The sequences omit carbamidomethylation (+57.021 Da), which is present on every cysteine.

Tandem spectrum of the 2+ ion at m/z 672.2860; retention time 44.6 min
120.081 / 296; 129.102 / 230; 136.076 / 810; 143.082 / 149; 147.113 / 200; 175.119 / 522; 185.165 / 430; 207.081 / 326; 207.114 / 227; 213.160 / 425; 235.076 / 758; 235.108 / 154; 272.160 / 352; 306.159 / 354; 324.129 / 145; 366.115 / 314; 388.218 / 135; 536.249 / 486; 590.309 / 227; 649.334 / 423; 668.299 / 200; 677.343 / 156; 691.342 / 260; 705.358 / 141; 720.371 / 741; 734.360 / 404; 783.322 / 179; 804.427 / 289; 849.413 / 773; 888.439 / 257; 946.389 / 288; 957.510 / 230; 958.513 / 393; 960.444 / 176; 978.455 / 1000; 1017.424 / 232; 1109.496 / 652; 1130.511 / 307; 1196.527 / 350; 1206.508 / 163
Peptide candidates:
#1 M[Oxidation]SMEEAITEMR [99%]
Mods: oxidation on M1
Calculated mass: 1342.5567 Da
Share of listed intensity explained: 49%
Backbone bonds with an ion: 9 of 10
Order not fixed by the main ion series: T8-E9
Peak assignments: 175.119 = y1, 207.081 = a2, 235.076 = b2, 306.159 = y2, 366.115 = b3, 536.249 = y4, 649.334 = y5, 720.371 = y6, 849.413 = y7, 960.444 = y8-H2O, 978.455 = y8, 1109.496 = y9, 1196.527 = y10
Likely interfering peptide: IVLAYDGSDYAR, charge 2, m/z 671.84; its peaks: 213.160 = b2, 668.299 = y6, 783.322 = y7, 946.389 = y8, 1017.424 = y9, 1130.511 = y10

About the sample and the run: Conditions of this sample: organism: Metallosphaera javensis; material: whole cells; treatment: none (host monoculture). Digestion enzyme: trypsin. Acquisition details: instrument Orbitrap Exploris 480, fragmentation HCD.